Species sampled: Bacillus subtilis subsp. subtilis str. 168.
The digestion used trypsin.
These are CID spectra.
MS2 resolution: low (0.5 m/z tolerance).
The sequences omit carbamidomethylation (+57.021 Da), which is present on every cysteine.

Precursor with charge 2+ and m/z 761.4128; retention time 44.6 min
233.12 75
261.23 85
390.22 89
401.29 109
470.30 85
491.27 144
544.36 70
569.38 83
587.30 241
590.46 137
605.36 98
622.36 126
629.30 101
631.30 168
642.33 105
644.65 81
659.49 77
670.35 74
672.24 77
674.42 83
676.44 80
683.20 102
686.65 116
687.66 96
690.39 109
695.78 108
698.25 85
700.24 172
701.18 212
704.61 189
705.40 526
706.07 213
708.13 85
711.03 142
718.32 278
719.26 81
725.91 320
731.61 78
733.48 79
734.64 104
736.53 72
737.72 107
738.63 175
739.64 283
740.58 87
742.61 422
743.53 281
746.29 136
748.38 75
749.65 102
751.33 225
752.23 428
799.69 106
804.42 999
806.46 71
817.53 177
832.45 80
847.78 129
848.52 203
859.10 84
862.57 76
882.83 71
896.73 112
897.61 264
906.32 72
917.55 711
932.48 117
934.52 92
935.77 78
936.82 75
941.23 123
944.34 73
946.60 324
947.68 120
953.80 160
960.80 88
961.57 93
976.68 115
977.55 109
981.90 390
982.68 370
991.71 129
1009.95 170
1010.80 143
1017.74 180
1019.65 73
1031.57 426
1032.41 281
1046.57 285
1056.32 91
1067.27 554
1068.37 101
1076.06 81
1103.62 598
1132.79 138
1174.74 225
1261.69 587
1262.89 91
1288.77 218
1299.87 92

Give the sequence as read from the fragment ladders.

Precursor m/z 761.4128, charge 2+, neutral mass 1520.811 Da.

y series from the C-terminal end, starting value H2O + H+ (19.018):
y? 390.22: +371.20 = residues left unassigned
y? 491.27: +101.05 = T
y? 590.46: +99.19 = V
y? 705.40: +114.94 = D
y? 804.42: +99.02 = V
y? 917.55: +113.13 = L/I
y? 1046.57: +129.02 = E
y? 1103.62: +57.05 = G
y? 1174.74: +71.12 = A
y? 1261.69: +86.95 = S
Final y -> MH+: 260.13 = maybe E + M, or F + L/I, or L/I + M(+15.99), or P + Y; order not shown

Series: b; read from: N-terminus; start: a proton (1.007):
b2 261.23: +260.22 = maybe E + M, or F + L/I, or L/I + M(+15.99), or P + Y; order not shown
b? 605.36: +344.13 = residues left unassigned
b? 718.32: +112.96 = L/I
b? 817.53: +99.21 = V
b? 932.48: +114.95 = D
b? 1031.57: +99.09 = V
b? 1288.77: +257.20 = maybe A + W, or C(+57.02) + P, or E + K/Q, or R + T; order not shown
Delta (MH+ - H2O - last b): 215.04 = maybe K/Q + S, or N + T; order not shown

From b 1288.77, y 390.22 and the neutral mass: 156.16 = maybe R, or G + V; order not shown

So far the sequence reads [260.22]SAGELVDVT[156.16][215.04], with masses in place of the unread parts. Any L could be I.

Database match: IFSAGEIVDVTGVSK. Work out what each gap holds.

IF weighs 260.152, for the gap of 260.22.
GV weighs 156.090, for the gap of 156.16.
SK weighs 215.127, for the gap of 215.04.
Whole peptide: calculated 1520.809 Da, measured 1520.811.

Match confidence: high
Identified fragments:
804.42 → y8+
917.55 → y9+
1103.62 → y11+
1261.69 → y13+
705.40 → y7+
752.23 → precursor-H2O++
1031.57 → b10+
1046.57 → y10+
1032.41 → b10+ 13C
718.32 → b7+
587.30 → b6-H2O+
1174.74 → y12+
1288.77 → b13+
817.53 → b8+
491.27 → y5+
590.46 → y6+
932.48 → b9+
401.29 → b4-H2O+
605.36 → b6+
1262.89 → y13+ 13C
390.22 → y4+
261.23 → b2+
719.26 → b7+ 13C
233.12 → a2+